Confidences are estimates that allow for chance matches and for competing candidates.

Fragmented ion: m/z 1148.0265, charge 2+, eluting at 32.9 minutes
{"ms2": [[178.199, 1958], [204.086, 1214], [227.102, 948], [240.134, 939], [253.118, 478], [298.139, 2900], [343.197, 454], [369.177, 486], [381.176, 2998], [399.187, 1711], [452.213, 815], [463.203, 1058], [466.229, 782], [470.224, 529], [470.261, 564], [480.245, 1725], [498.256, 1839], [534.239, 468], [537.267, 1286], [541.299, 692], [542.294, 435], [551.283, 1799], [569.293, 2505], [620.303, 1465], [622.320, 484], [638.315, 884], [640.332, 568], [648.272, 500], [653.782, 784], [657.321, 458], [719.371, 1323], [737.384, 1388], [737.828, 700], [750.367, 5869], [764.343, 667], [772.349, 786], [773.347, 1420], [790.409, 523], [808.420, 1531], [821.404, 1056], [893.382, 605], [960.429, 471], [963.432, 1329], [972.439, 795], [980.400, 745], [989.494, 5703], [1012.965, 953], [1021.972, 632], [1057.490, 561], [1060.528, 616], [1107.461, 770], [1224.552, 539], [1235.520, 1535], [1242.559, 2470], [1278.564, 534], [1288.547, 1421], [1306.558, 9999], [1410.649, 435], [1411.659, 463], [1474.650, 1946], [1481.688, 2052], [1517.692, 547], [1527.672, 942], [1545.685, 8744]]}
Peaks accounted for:
227.102  internal PE
240.134  internal APA
253.118  y(2)
298.139  internal APE
343.197  internal ATVA
369.177  internal AAPE
399.187  internal PEAT
466.229  internal PAAPE
498.256  internal PEATV
537.267  internal PAAPEA
542.294  b(6)
569.293  internal PEATVA
653.782  b(13)++
657.321  b(7)
737.828  b(15)++
750.367  y(7)
764.343  b(16)-H2O++
772.349  b(8)
773.347  b(16)++
821.404  y(8)
960.429  b(10)
963.432  b(20)-H2O++
972.439  b(20)++
989.494  y(10)
1012.965  b(21)-H2O++
1021.972  b(21)++
1057.490  b(22)++
1060.528  y(11)
1107.461  b(11)
1235.520  b(12)
1242.559  b(13)-CH4SO
1278.564  a(13)
1288.547  b(13)-H2O
1306.558  b(13)
1410.649  b(15)-CH4SO
1411.659  b(15)-CH4SO iso1
1474.650  b(15)
1481.688  b(16)-CH4SO
1517.692  a(16)
1527.672  b(16)-H2O
1545.685  b(16)
Leading candidate: TGPASKDDSTM[+15.9949]QAPAAPEATVAY
Estimated probability: 99%
Alternatives: none in contention
Precursor error: +0.5 ppm | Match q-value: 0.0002 | Species: Physcomitrium patens

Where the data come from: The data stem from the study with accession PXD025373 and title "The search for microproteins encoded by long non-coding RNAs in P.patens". Sample species: Physcomitrium patens. Conditions of this sample: material: gametophore; extract: endogenous peptides. Data were acquired on peptides that had not been treated with a protease. Recorded with HCD fragmentation (instrument: Q Exactive HF).